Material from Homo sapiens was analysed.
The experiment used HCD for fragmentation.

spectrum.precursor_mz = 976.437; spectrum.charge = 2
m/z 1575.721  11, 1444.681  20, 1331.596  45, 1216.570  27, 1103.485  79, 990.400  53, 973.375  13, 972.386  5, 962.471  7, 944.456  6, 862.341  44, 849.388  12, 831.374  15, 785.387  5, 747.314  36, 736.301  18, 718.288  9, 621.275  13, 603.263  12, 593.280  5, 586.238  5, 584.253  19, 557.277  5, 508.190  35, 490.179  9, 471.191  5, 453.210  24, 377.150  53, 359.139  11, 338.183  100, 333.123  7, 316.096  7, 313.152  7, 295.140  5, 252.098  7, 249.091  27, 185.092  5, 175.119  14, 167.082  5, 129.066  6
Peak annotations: y1 +R 175.119, y2 +Y 338.183, y3 +D 453.210, y4 +M 584.253, y5 +Y 747.314, y6 +D 862.341, y7 +Q 990.400, y8 +L 1103.485, y9 +I 1216.570, y10 +D 1331.596, y11 +L 1444.681, y12 +M 1575.721, b2 +M[+15.9949]T 249.091, b3 +Q 377.150, b4 +M 508.190, b5 +L 621.275, b6 +D 736.301, b7 +I 849.388, b8 +L 962.471, y7-H2O 972.386, y7-NH3 973.375, b2-CH4SO 185.092, b3-CH4SO 313.152, b3-H2O 359.139, b4-H2O 490.179, b5-CH4SO 557.277, b5-H2O 603.263, b6-H2O 718.288, b7-CH4SO 785.387, b7-H2O 831.374, b8-H2O 944.456, a5 593.280
Proposed sequence: M[+15.9949]TQMLDILQDYMDYR
Conf.: 99%
Modifications: oxidation on M1
Chemical formula: C83H130N20O28S3
Explained intensity: 94%
Cleavages seen: 13 of 14
Neutral mass: 1950.859 Da
Order not shown by the fragments: M1-T2